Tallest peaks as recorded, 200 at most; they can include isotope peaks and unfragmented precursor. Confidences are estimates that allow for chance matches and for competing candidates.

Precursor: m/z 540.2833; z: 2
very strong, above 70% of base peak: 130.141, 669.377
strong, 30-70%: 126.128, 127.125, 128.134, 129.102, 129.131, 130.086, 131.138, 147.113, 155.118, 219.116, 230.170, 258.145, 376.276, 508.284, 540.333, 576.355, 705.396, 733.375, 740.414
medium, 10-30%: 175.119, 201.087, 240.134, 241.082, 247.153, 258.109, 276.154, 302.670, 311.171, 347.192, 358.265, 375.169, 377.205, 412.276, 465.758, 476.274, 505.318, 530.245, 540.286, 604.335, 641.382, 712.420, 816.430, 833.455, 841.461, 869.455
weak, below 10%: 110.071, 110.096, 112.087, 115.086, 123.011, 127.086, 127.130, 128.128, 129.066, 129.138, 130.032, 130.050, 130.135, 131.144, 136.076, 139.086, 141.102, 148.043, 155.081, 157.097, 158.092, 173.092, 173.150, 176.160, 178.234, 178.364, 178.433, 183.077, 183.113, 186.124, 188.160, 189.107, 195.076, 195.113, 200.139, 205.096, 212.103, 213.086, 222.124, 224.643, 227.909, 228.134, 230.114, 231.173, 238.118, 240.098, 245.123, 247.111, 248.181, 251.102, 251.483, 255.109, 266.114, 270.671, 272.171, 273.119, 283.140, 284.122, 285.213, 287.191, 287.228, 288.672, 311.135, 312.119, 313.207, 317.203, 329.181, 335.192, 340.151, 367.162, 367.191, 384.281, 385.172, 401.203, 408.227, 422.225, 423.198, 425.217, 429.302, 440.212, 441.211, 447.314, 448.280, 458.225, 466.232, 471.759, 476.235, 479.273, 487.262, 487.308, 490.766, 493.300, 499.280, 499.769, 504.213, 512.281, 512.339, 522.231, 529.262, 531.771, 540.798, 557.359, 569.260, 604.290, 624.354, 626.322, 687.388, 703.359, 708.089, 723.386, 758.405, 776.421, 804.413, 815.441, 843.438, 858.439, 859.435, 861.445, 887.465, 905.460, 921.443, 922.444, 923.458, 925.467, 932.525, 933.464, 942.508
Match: M(+15.99)VQEAEK(+229.16) (prob. 0.99)
Mods: oxidation on M1 and a TMT 6/10/11-plex tag on K7
Formula: C42[13C]4H79N10[15N]O16S
Precursor error: -1.0 ppm
Backbone bonds with an ion: 6 of 6
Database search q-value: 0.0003
Observed mass: 1078.552 Da
Annotation: {"126.128": "reporter ion", "127.125": "reporter ion", "127.130": "reporter ion", "128.128": "reporter ion", "128.134": "reporter ion", "129.131": "reporter ion", "129.138": "reporter ion", "130.135": "reporter ion", "130.141": "reporter ion", "131.138": "reporter ion", "131.144": "reporter ion", "183.113": "b2-CH4SO", "219.116": "a2", "230.170": "whole tag", "231.173": "whole tag+i", "247.111": "b2", "311.171": "b3-CH4SO", "358.265": "y1-H2O", "375.169": "b3", "376.276": "y1", "408.227": "y5-H2O(2+)", "440.212": "b4-CH4SO", "487.308": "y2-H2O", "504.213": "b4", "505.318": "y2", "508.284": "precursor-CH4SO(2+)", "531.771": "precursor-NH3(2+)", "540.286": "precursor(2+)", "576.355": "y3", "687.388": "y4-H2O", "705.396": "y4", "815.441": "y5-H2O", "816.430": "y5-NH3", "833.455": "y5", "932.525": "y6"}

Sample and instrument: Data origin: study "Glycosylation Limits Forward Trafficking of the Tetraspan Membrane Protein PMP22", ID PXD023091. The sample originates from Homo sapiens. Sample details: strain: HEK293; material: cell lysate; treatment: anti-myc co-immunoprecipitation (PMP22 bait); extract: anti-myc immunoprecipitate; method: TMT 6-plex, MudPIT LC-MS/MS. Enzyme: trypsin. Spectra were acquired by HCD fragmentation.